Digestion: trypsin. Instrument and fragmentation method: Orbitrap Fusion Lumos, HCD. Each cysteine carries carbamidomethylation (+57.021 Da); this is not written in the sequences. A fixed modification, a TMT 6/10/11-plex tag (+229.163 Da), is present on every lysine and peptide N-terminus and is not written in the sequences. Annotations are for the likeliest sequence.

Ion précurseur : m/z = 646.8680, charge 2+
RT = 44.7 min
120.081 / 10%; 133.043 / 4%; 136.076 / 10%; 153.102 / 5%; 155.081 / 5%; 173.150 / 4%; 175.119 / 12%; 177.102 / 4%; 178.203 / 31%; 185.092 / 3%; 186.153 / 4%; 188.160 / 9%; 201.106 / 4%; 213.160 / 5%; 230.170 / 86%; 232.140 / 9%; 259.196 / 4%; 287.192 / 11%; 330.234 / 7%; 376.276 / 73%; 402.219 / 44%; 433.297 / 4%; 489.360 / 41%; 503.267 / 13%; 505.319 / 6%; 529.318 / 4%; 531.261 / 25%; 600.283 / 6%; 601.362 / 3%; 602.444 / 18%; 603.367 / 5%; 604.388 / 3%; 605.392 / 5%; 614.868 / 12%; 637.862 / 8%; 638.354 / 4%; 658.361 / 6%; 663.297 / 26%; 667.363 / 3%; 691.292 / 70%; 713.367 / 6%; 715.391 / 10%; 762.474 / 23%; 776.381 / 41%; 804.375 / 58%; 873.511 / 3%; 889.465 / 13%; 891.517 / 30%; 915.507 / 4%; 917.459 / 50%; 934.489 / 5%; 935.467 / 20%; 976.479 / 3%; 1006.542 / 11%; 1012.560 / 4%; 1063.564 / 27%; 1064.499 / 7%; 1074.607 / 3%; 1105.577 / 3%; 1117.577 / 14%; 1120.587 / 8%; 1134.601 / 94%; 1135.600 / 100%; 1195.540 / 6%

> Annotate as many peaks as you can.
230.170 is whole tag, 376.276 is y1, 691.292 is b4, 804.375 is b5, 917.459 is b6, 402.219 is b2, 489.360 is y2, 776.381 is a5, 891.517 is y5, 663.297 is a4, 531.261 is b3, 762.474 is y4, 602.444 is y3, 503.267 is a3, 889.465 is a6, 1006.542 is y6, 287.192 is b1, 637.862 is prec-H2O²⁺, 638.354 is prec-NH3²⁺, 133.043 is immonium C(cam), 259.196 is a1, 873.511 is y5-H2O

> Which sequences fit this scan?
1) GDECILK (secure, 99%)